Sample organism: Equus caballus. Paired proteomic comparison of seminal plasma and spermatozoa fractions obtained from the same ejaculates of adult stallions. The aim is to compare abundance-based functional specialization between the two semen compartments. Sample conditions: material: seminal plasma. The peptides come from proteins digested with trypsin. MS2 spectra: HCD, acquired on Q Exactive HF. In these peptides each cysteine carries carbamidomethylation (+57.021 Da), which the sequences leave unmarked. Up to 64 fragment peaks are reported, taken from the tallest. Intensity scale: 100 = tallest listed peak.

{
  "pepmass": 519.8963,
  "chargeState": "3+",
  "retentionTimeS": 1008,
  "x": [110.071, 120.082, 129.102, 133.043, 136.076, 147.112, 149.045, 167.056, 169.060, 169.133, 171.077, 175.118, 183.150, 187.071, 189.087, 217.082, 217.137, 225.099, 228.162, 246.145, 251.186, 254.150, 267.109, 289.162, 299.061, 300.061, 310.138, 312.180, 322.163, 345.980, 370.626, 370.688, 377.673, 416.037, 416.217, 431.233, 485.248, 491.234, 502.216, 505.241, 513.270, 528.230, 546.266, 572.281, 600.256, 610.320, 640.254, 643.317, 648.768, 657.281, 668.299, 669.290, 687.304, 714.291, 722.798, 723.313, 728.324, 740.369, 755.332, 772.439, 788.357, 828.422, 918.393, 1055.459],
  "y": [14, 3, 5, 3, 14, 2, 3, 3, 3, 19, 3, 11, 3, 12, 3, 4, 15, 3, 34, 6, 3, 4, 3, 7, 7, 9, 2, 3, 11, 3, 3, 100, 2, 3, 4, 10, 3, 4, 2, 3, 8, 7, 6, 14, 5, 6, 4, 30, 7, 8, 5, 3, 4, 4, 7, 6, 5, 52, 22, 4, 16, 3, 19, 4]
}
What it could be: {"IMNGSHYSYSENR": 0.99}
PTMs: none | Chemical formula: C65H96N20O23S | Mass error: -0.5 ppm | Cleavages seen: 10 of 12 | Source protein: protein deglycase (PARK7, F6WPB4) | Residues: 152-164 | Precursor neutral mass: 1556.667 Da
Marked peaks:
ion	m/z
y(1)	175.118
y(2)	289.162
y(4)	505.241
y(5)	668.299
y(6)	755.332
y(7)	918.393
y(8)	1055.459
y(8)^2+	528.230
y(10)^2+	600.256
y(11)^2+	657.281
y(12)^2+	722.798
y(11)-NH3^2+	648.768
y(12)-NH3^2+	714.291
a(2)	217.137
Imm-H	110.071
Imm-Y	136.076